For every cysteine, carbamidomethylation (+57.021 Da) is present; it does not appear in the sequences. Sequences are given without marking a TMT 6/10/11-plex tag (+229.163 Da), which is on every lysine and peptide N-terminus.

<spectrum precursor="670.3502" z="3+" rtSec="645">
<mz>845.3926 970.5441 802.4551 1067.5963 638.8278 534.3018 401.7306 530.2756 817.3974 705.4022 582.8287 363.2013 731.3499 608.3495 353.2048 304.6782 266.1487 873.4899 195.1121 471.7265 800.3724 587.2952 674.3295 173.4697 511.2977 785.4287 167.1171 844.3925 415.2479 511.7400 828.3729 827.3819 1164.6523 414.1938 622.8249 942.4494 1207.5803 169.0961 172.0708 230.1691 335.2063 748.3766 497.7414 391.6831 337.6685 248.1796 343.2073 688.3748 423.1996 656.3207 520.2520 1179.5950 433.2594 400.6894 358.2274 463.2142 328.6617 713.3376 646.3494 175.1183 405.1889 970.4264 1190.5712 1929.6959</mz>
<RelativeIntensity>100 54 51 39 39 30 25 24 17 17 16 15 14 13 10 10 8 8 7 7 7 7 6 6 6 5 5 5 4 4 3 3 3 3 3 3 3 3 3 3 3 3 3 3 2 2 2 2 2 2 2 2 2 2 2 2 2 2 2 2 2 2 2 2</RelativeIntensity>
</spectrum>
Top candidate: GAGN(deam)GSGNPPPAPPPPAPAR - confident
PTMs: deamidation on N4; Matched intensity: 83%; Bonds covered: 16 of 19; Taxon: Chaetomium thermophilum; Measured neutral mass: 2008.029 Da; Order not shown by the fragments: G1-A2, P16-A17, P18-A19
Labelled peaks:
internal-PP-CO: 167.1171
internal-PA: 169.0961
internal-GN: 172.0708
y1: 175.1183
internal-PP: 195.1121
cleaved tag: 230.1691
internal-PPA: 266.1487
y6²⁺: 304.6782
y3: 343.2073
y7²⁺: 353.2048
b2: 358.2274
internal-PPPA: 363.2013
y8²⁺: 401.7306
b3: 415.2479
y5: 511.2977
b4: 530.2756
y11²⁺: 534.3018
y12²⁺: 582.8287
b5: 587.2952
y6: 608.3495
b6-H2O: 656.3207
b6: 674.3295
y7-NH3: 688.3748
y7: 705.4022
b7-H2O: 713.3376
b7: 731.3499
y8-NH3: 785.4287
y8: 802.4551
y18-H2O²⁺: 817.3974
b8-H2O: 827.3819
b8-NH3: 828.3729
b8: 845.3926
y9: 873.4899
b9: 942.4494
y10: 970.5441
y11: 1067.5963
y12: 1164.6523
a12: 1179.5950
b12-NH3: 1190.5712
b12: 1207.5803

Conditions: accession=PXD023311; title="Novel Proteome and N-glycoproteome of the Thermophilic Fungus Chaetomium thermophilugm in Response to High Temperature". Derived from Thermochaetoides thermophila. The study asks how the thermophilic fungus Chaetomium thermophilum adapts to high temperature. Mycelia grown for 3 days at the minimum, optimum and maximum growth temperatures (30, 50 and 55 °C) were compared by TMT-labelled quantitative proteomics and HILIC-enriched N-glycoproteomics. The sample: strain: CGMCC 3.17990; material: mycelium; medium: CCM medium; time: 3 days growth; temperature: 30, 50 and 55 °C mixed in one TMT set; fraction: 12. The protein sample was treated with trypsin for digestion. The mass spectrometer used was Q Exactive Plus, with HCD as the fragmentation method.